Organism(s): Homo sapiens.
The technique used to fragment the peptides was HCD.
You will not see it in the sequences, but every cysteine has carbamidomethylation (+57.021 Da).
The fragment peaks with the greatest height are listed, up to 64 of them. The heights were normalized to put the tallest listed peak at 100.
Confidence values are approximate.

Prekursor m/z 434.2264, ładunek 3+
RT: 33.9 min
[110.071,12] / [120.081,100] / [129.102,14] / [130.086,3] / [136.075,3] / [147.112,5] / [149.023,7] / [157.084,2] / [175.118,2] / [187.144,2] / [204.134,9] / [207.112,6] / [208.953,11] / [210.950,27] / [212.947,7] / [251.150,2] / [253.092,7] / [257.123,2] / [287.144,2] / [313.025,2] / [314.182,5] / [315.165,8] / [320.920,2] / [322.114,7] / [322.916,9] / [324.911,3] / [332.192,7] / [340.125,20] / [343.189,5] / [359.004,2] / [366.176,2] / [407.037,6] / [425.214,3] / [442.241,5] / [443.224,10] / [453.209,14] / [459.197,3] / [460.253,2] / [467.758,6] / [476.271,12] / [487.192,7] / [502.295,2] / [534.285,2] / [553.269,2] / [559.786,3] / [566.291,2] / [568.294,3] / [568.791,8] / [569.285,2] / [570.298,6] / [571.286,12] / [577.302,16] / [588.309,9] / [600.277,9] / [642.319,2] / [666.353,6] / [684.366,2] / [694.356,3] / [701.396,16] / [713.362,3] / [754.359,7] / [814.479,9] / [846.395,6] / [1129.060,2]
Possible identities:
1) FSDHLIQQQGK, confident, 99%
Modifications: none | Molecular formula: C57H89N17O18 | Error: +0.2 ppm | Share of listed intensity explained: 72% | Bond coverage: 9 of 10 | Protein's organism: Homo sapiens | Order taken from the database: S2-D3
Assigned peaks:
[110.071,12] [immonium H] / [120.081,100] [immonium F] / [129.102,14] [y1-H2O] / [130.086,3] [y1-NH3] / [136.075,3] [?] / [147.112,5] [y1] / [149.023,7] [?] / [157.084,2] [?] / [175.118,2] [?] / [187.144,2] [?] / [204.134,9] [y2] / [207.112,6] [a2] / [208.953,11] [?] / [210.950,27] [?] / [212.947,7] [?] / [251.150,2] [internal-HL] / [253.092,7] [internal-DH] / [257.123,2] [internal-QQ] / [287.144,2] [?] / [313.025,2] [?] / [314.182,5] [y3-H2O] / [315.165,8] [y3-NH3] / [320.920,2] [?] / [322.114,7] [internal-SDH-H2O] / [322.916,9] [?] / [324.911,3] [?] / [332.192,7] [y3] / [340.125,20] [internal-SDH] / [343.189,5] [?] / [359.004,2] [?] / [366.176,2] [internal-DHL] / [407.037,6] [?] / [425.214,3] [?] / [442.241,5] [y4-H2O] / [443.224,10] [y4-NH3] / [453.209,14] [internal-SDHL] / [459.197,3] [a4] / [460.253,2] [y4] / [467.758,6] [y8-NH3^2] / [476.271,12] [y8^2] / [487.192,7] [b4] / [502.295,2] [?] / [534.285,2] [?] / [553.269,2] [?] / [559.786,3] [?] / [566.291,2] [?] / [568.294,3] [y10-H2O^2] / [568.791,8] [y10-NH3^2] / [569.285,2] [?] / [570.298,6] [?] / [571.286,12] [y5-NH3] / [577.302,16] [y10^2] / [588.309,9] [y5] / [600.277,9] [b5] / [642.319,2] [?] / [666.353,6] [?] / [684.366,2] [y6-NH3] / [694.356,3] [?] / [701.396,16] [y6] / [713.362,3] [b6] / [754.359,7] [?] / [814.479,9] [y7] / [846.395,6] [?] / [1129.060,2] [?]